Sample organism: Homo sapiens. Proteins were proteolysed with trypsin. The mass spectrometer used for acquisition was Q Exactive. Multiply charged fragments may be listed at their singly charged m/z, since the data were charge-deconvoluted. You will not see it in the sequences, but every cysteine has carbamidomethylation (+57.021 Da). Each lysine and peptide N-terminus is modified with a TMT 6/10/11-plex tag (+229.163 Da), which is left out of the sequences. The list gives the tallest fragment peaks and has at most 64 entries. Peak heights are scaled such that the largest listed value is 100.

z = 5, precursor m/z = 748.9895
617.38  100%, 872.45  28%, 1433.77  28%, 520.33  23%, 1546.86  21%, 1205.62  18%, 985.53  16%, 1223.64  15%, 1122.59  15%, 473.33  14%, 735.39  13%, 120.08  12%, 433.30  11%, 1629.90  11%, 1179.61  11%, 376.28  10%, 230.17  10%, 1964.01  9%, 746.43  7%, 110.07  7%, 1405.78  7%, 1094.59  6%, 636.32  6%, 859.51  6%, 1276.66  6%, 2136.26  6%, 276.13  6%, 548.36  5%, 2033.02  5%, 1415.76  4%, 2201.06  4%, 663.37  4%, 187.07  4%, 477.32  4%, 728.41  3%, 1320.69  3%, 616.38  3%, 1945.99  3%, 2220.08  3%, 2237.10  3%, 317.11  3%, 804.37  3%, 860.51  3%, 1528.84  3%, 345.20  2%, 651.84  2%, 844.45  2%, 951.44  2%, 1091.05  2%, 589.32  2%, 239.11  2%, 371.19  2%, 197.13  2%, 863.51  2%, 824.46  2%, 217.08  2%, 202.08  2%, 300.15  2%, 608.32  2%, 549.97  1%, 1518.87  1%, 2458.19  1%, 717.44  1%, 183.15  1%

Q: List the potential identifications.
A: DSGFVHIHTPIITSNDSEGAGELFQLEPSGK, probability 0.99

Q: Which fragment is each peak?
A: 617.38 (y4); 872.45 (b6); 1433.77 (b11); 520.33 (y3); 1546.86 (b12); 1205.62 (b9-H2O); 985.53 (b7); 1223.64 (b9); 1122.59 (b8); 735.39 (b5); 120.08 (imm. F); 433.30 (y2); 1629.90 (b13-H2O); 376.28 (y1); 230.17 (intact tag); 1964.01 (b16); 746.43 (y5); 110.07 (imm. H); 1405.78 (a11); 1094.59 (a8); 636.32 (b4); 859.51 (y6); 276.13 (int. FQ); 2033.02 (b17-H2O); 1415.76 (b11-H2O); 187.07 (int. EG); 728.41 (y5-H2O); 1320.69 (b10); 1945.99 (b16-H2O); 2220.08 (b19-NH3); 2237.10 (b19); 317.11 (int. SND); 1528.84 (b12-H2O); 345.20 (b1); 651.84 (b10-H2O++); 844.45 (a6); 239.11 (int. HT); 371.19 (int. QLE); 824.46 (b13++); 217.08 (int. SE); 202.08 (int. SN); 300.15 (int. GEL); 608.32 (a4); 549.97 (b13+++); 1518.87 (a12)